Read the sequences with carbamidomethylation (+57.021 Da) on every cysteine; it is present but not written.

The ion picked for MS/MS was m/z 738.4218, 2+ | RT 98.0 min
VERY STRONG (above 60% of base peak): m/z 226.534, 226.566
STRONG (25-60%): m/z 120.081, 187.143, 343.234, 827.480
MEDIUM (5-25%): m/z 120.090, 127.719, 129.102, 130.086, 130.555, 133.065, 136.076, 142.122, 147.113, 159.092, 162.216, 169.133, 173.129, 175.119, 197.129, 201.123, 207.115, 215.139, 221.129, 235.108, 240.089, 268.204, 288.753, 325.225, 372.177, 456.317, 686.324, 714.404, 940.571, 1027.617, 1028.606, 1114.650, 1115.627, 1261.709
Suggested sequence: LTFSSILEELPVK - 99%
Elemental formula: C69H114N14O21 | Calculated monoisotopic mass: 1474.8283 Da | Error: +0.5 ppm | Neutral mass: 1474.829 Da
Ions assigned:
| m/z | ion |
|---|---|
| 120.08 | immonium F |
| 129.10 | y1-H2O |
| 130.09 | y1-NH3 |
| 147.11 | y1 |
| 173.13 | internal-SI-CO |
| 187.14 | a2 |
| 197.13 | b2-H2O |
| 201.12 | internal-SI |
| 207.12 | internal-FS-CO |
| 215.14 | b2 |
| 235.11 | internal-FS |
| 325.23 | y3-H2O |
| 343.23 | y3 |
| 372.18 | internal-LEE |
| 456.32 | y4 |
| 714.40 | y6 |
| 827.48 | y7 |
| 940.57 | y8 |
| 1027.62 | y9 |
| 1114.65 | y10 |
| 1261.71 | y11 |

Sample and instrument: Species of origin: Fomitopsis pinicola. Digestion of the proteins employed trypsin. Measured on Orbitrap Exploris 480.